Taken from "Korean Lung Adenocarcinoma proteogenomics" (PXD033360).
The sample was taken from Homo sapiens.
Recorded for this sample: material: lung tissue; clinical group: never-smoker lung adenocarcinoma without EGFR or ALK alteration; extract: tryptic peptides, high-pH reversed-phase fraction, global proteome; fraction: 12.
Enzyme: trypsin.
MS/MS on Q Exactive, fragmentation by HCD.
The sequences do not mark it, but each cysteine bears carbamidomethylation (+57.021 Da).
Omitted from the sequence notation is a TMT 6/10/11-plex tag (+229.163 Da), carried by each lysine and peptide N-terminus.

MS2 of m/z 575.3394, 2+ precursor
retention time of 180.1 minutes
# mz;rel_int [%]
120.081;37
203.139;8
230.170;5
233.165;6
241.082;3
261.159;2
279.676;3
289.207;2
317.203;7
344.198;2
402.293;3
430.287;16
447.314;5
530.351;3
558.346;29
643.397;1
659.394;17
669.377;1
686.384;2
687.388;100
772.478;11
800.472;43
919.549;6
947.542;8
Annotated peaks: 687.39: b4+; 800.47: b5+; 120.08: immonium F; 558.35: b3+; 659.39: a4+; 430.29: b2+; 772.48: a5+; 947.54: b6+; 203.14: y2+; 317.20: b1+; 233.17: internal LF-CO; 919.55: a6+; 230.17: intact tag; 530.35: a3+; 402.29: a2+; 261.16: internal LF; 289.21: a1+; 669.38: b4-H2O+
Candidate: SLQELFLA, secure
Mods: only the fixed ones
Elemental formula: C51[13C]4H89N10[15N]O15
Mass error: -0.1 ppm
Share of listed intensity explained: 95%
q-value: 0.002
From protein: Poly [ADP-ribose] polymerase 1 (PARP1, P09874)
Precursor neutral mass: 1148.664 Da
Specificity: one end was not made by the enzyme